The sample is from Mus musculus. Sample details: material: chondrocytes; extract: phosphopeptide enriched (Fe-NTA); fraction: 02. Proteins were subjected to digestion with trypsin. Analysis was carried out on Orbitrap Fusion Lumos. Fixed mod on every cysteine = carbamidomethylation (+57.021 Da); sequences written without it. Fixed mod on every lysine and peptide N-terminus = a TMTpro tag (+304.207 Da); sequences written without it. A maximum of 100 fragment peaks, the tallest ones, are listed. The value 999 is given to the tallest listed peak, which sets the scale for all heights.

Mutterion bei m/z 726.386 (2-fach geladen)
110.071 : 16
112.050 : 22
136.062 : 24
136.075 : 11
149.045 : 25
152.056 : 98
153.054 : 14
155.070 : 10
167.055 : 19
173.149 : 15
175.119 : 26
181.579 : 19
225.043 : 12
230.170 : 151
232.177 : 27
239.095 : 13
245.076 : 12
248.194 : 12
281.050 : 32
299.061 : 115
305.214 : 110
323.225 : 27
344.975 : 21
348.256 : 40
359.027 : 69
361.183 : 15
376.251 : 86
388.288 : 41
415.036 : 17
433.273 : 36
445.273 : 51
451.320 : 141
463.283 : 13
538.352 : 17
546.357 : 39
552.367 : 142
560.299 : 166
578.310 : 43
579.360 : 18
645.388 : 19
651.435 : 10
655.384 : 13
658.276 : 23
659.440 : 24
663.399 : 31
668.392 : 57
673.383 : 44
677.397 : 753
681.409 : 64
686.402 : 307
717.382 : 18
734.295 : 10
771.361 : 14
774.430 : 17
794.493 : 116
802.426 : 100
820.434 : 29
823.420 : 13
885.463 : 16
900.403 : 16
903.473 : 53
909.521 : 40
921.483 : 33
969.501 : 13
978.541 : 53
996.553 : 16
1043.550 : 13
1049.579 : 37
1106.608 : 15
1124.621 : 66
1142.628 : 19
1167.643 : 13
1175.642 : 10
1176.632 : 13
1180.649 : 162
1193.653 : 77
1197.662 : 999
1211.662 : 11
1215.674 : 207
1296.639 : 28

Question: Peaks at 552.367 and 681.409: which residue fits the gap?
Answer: The separation is 129.042, consistent with glutamate (E) at residue mass 129.043.

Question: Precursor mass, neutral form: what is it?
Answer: With 1.00728 as the proton mass, (m/z − 1.00728) × 2 = 1450.757 Da.

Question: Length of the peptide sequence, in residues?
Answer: 7 amino acid residues.

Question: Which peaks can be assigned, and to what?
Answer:
- y1, 451.320
- y2, 552.367
- y3, 681.409
- y4, 794.493
- y5, 909.521
- b1, 376.251
- b3, 658.276
- b4, 771.361
- b5, 900.403
- y3-H2O, 663.399
- y6-H3PO4, 978.541
- b2-H3PO4, 445.273
- b3-H3PO4, 560.299
- b4-H3PO4, 673.383
- b5-H3PO4, 802.426
- b6-H3PO4, 903.473
- a1, 348.256
- parent-H3PO4^2, 677.397
- parent-H2O^2, 717.382
- whole tag, 305.214

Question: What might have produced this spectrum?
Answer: {"AS[Phospho]DLETK": 0.99}

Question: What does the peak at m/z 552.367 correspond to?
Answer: For m/z 552.367, the assignment is y2: the last 2 residues (TK), charge 1+.

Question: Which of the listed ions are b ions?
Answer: b1, b3, b4 and b5.

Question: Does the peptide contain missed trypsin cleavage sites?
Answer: No site was missed.

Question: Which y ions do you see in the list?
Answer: y1, y2, y3, y4 and y5.